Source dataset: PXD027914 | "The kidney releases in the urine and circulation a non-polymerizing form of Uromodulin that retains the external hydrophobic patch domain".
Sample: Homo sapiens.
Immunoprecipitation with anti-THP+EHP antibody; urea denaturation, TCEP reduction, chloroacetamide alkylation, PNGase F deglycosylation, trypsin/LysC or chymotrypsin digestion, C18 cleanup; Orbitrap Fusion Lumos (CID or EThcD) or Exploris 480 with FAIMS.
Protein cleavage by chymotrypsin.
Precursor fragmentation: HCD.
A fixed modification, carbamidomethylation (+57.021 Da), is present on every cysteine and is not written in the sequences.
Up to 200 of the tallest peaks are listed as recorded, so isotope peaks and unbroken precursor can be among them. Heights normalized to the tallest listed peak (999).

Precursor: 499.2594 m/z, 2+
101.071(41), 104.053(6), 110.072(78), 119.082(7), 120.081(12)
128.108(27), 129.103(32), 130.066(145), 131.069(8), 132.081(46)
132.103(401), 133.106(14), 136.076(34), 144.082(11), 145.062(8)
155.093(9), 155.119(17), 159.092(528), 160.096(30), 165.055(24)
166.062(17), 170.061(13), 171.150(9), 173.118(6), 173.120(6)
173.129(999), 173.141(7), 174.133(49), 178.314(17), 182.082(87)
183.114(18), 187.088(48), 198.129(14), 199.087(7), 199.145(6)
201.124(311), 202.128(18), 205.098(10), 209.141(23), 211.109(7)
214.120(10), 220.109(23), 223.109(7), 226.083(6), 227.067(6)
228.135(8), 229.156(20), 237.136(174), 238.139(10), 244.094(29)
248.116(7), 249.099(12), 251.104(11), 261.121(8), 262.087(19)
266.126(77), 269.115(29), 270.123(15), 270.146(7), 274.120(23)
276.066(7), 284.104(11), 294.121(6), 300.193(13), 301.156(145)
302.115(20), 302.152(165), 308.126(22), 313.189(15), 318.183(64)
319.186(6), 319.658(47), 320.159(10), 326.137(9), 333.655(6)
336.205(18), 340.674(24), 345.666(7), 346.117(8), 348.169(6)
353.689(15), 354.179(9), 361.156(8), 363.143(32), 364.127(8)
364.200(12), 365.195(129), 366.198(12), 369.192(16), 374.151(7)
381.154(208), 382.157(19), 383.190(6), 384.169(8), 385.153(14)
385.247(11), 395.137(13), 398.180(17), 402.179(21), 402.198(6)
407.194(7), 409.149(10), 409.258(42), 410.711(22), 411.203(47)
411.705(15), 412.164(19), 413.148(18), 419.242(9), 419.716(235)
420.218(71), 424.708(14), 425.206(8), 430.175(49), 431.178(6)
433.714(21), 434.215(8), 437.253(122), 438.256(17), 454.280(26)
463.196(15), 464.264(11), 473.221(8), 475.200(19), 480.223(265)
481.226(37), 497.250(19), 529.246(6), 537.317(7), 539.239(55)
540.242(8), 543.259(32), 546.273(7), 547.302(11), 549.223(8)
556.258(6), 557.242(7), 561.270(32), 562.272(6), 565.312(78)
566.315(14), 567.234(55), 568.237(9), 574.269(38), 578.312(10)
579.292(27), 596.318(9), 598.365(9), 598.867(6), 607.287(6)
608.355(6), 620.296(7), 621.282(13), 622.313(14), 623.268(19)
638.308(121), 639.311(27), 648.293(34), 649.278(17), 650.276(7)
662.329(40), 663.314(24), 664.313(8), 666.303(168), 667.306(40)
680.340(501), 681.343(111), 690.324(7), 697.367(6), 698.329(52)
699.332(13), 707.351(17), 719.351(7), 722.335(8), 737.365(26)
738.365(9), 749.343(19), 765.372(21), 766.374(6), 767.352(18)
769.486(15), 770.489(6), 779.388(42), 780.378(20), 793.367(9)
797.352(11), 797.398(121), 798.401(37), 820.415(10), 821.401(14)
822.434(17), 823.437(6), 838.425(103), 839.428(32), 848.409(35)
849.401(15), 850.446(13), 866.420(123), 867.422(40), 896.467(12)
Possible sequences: {"TVVHQDWL": "99%"}
Chemical formula: C46H68N12O13 | Error: +1.4 ppm | Bond coverage: 7 of 7 | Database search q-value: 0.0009 | Protein: Immunoglobulin heavy constant gamma 2 (IGHG2, P01859) | Taxon: Homo sapiens | Measured neutral mass: 996.504 Da | Residues the ladder does not order: none
What each peak is: 101.071 is immonium Q; 110.072 is immonium H; 132.103 is y1; 133.106 is y1 13C; 159.092 is immonium W; 160.096 is immonium W 13C; 171.150 is internal VV-CO; 173.129 is a2; 174.133 is a2 13C; 183.114 is b2-H2O; 199.145 is internal VV; 201.124 is b2; 202.128 is b2 13C; 209.141 is internal VH-CO; 237.136 is internal VH; 238.139 is internal VH 13C; 244.094 is internal QD; 266.126 is internal HQ; 274.120 is internal DW-CO; 300.193 is b3; 302.115 is internal DW; 318.183 is y2; 319.186 is y2 13C; 336.205 is internal VVH; 340.674 is b6++; 365.195 is internal VHQ; 366.198 is internal VHQ 13C; 381.154 is internal HQD; 382.157 is internal HQD 13C; 409.258 is a4; 419.242 is b4-H2O; 424.708 is b7-H2O++; 425.206 is b7-H2O++ 13C; 430.175 is internal QDW; 431.178 is internal QDW 13C; 433.714 is b7++; 434.215 is b7++ 13C; 437.253 is b4; 438.256 is b4 13C; 464.264 is internal VVHQ; 480.223 is internal VHQD; 481.226 is internal VHQD 13C; 537.317 is a5; 543.259 is y4-H2O; 547.302 is b5-H2O; 561.270 is y4; 562.272 is y4 13C; 565.312 is b5; 566.315 is b5 13C; 567.234 is internal HQDW; 568.237 is internal HQDW 13C; 662.329 is b6-H2O; 663.314 is b6-NH3; 664.313 is b6-NH3 13C; 680.340 is b6; 681.343 is b6 13C; 698.329 is y5; 699.332 is y5 13C; 779.388 is y6-H2O; 780.378 is y6-NH3; 797.398 is y6; 798.401 is y6 13C; 838.425 is a7; 839.428 is a7 13C; 848.409 is b7-H2O; 849.401 is b7-NH3; 866.420 is b7; 867.422 is b7 13C; 896.467 is y7